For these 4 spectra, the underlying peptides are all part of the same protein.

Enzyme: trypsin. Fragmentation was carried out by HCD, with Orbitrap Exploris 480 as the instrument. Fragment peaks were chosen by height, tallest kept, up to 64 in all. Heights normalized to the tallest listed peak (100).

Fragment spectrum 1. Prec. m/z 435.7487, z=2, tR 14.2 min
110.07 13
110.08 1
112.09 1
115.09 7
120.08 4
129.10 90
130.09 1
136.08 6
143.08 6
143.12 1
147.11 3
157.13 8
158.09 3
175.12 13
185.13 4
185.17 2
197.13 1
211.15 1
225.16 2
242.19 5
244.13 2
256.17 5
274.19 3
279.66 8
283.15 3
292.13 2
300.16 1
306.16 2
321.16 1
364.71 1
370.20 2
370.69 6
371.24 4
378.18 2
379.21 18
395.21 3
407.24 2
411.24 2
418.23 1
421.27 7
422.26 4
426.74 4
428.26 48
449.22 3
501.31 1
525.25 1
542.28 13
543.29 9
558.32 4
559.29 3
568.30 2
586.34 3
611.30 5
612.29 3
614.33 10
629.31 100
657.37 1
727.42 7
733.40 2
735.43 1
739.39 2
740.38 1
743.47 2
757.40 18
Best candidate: IKSFGYR
Chance of being right: 99%
Fragment assignments: 175.12: y1 +R, 395.21: y3 +GY, 542.28: y4 +F, 629.31: y5 +S, 757.40: y6 +K, 379.21: y6++, 242.19: b2 +IK, 158.09: y1-NH3, 321.16: y2-NH3, 378.18: y3-NH3, 525.25: y4-NH3, 611.30: y5-H2O, 739.39: y6-H2O, 740.38: y6-NH3, 370.20: y6-H2O++, 370.69: y6-NH3++, 225.16: b2-NH3, 426.74: precursor-H2O++, 292.13: int SFG, 112.09: R-NH3 immonium, 120.08: F immonium, 136.08: Y immonium

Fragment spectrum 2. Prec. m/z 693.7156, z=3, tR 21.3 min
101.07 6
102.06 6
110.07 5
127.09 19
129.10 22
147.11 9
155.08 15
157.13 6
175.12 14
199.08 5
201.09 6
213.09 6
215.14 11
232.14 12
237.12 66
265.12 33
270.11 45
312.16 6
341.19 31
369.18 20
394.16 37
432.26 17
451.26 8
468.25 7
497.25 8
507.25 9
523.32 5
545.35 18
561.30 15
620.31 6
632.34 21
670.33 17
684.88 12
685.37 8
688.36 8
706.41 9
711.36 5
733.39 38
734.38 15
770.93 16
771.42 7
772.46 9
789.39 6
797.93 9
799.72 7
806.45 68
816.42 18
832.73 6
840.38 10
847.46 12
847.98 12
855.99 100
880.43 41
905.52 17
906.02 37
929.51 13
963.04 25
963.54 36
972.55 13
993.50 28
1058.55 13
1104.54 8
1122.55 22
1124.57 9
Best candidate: GPDVVAERSPVAENIIKER
Chance of being right: 99%
Fragment assignments: 175.12: y1 +R, 432.26: y3 +KE, 545.35: y4 +I, 772.46: y6 +NI, 451.26: y7++ +E, 972.55: y8 +A, 706.41: y12++, 770.93: y13++ +E, 806.45: y14++ +A, 855.99: y15++ +V, 905.52: y16++ +V, 963.04: y17++ +D, 155.08: b2 +GP, 270.11: b3 +D, 369.18: b4 +V, 468.25: b5 +V, 711.36: b14++, 797.93: y14-NH3++, 847.46: y15-NH3++, 127.09: a2, 341.19: a4, 102.06: E immonium, 963.54: y17++ isotope
Further peaks fit a co-eluting peptide: TYEIM[+15.9949]TAESIGR [z=2] - 232.14: y2, 265.12: b2, 394.16: b3, 507.25: b4, 561.30: y5, 632.34: y6, 733.39: y7, 880.43: y8, 1122.55: y10

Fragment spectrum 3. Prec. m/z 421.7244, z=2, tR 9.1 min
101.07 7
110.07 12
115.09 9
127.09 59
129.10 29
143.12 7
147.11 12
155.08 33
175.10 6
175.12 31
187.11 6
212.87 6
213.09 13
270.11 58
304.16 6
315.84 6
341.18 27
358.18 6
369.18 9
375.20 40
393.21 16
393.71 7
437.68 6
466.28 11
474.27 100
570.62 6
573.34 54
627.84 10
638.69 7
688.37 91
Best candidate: GPDVVAER
Chance of being right: 99%
Fragment assignments: 175.12: y1 +R, 304.16: y2 +E, 375.20: y3 +A, 474.27: y4 +V, 573.34: y5 +V, 688.37: y6 +D, 393.21: y7++ +P, 155.08: b2 +GP, 270.11: b3 +D, 369.18: b4 +V, 358.18: y3-NH3, 127.09: a2, 341.18: a4, 213.09: int PD

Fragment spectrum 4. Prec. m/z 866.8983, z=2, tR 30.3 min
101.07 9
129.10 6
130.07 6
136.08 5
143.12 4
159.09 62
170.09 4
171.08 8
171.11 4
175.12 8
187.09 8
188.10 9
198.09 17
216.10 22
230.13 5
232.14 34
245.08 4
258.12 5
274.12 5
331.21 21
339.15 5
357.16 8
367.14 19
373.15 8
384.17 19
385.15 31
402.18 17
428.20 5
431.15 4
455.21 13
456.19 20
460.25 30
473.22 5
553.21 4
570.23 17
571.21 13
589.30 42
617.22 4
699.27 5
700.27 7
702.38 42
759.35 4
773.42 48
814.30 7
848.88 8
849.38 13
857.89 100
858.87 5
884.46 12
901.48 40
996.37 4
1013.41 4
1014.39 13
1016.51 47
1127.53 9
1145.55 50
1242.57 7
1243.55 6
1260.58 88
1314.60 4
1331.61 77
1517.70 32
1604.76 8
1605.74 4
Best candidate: QSWADEDQALEEVGR
Chance of being right: 99%
Fragment assignments: 175.12: y1 +R, 232.14: y2 +G, 331.21: y3 +V, 460.25: y4 +E, 589.30: y5 +E, 702.38: y6 +L, 773.42: y7 +A, 901.48: y8 +Q, 1016.51: y9 +D, 1145.55: y10 +E, 1260.58: y11 +D, 1331.61: y12 +A, 1517.70: y13 +W, 759.35: y13++, 216.10: b2 +QS, 402.18: b3 +W, 473.22: b4 +A, 884.46: y8-NH3, 1127.53: y10-H2O, 1242.57: y11-H2O, 1243.55: y11-NH3, 1314.60: y12-NH3, 198.09: b2-H2O, 384.17: b3-H2O, 385.15: b3-NH3, 455.21: b4-H2O, 456.19: b4-NH3, 570.23: b5-H2O, 699.27: b6-H2O, 700.27: b6-NH3, 814.30: b7-H2O, 1013.41: b9-H2O, 1014.39: b9-NH3, 101.07: a1, 188.10: a2, 857.89: precursor-H2O++, 230.13: int WA-CO, 245.08: int DE, 258.12: int WA, 274.12: int SW, 373.15: int WAD, 431.15: int ADED, 159.09: W immonium

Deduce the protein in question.
Uncharacterized protein (C3Y92_02595, A0A4P6HHE6, Solidesulfovibrio carbinolicus).

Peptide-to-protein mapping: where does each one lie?
GPDVVAER (203-210), GPDVVAERSPVAENIIKER (203-221), IKSFGYR (222-228), QSWADEDQALEEVGR (300-314).

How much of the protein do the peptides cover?
8% coverage, from 41 of 493 residues.